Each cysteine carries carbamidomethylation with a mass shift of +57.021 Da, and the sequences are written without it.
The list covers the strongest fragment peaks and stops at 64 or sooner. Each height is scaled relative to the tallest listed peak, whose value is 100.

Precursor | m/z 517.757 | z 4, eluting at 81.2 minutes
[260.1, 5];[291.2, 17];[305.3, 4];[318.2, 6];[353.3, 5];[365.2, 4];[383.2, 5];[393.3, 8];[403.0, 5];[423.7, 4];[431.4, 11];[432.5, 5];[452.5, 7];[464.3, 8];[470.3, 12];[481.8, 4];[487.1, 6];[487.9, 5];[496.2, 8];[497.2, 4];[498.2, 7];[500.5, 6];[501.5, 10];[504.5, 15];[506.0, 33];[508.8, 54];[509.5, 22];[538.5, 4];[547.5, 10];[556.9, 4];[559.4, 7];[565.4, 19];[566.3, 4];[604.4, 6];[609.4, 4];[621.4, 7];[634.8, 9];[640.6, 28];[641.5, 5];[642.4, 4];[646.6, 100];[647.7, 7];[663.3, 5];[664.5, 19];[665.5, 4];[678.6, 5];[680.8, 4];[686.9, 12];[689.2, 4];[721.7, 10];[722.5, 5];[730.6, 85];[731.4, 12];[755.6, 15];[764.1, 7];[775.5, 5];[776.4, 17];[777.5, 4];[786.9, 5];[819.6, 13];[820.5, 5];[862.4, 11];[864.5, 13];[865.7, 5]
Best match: MNHLLSMEHLSTDQIYK(+8) (very strong, 99%)
Mods: a heavy SILAC label on K17
Formula: C83[13C]6H142N22[15N]2O28S2
Intensity explained: 40%
Backbone bonds with an ion: 12 of 16
From protein: Aspartate carbamoyltransferase catalytic subunit (pyrB, A6QGA1)
Position in protein: 1-17
Protein's organism: Staphylococcus aureus
Stretches of unproven order: N2-H3, E8-H9, T12-D13, Y16-K17
Assignments: {"y2": 318.2, "y3": 431.4, "y4": 559.4, "y6": 775.5, "y7": 862.4, "y10²⁺": 621.4, "y11²⁺": 686.9, "y12²⁺": 730.6, "y13²⁺": 786.9, "y16³⁺": 646.6, "b3": 383.2, "b4": 496.2, "b5": 609.4, "b9²⁺": 547.5, "b13²⁺": 755.6, "b14²⁺": 819.6}

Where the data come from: Sample species: Staphylococcus aureus subsp. aureus str. Newman. Protein digestion was performed with trypsin. The technique used to fragment the peptides was CID. Fragment masses are of low resolution, good to about 0.5 m/z.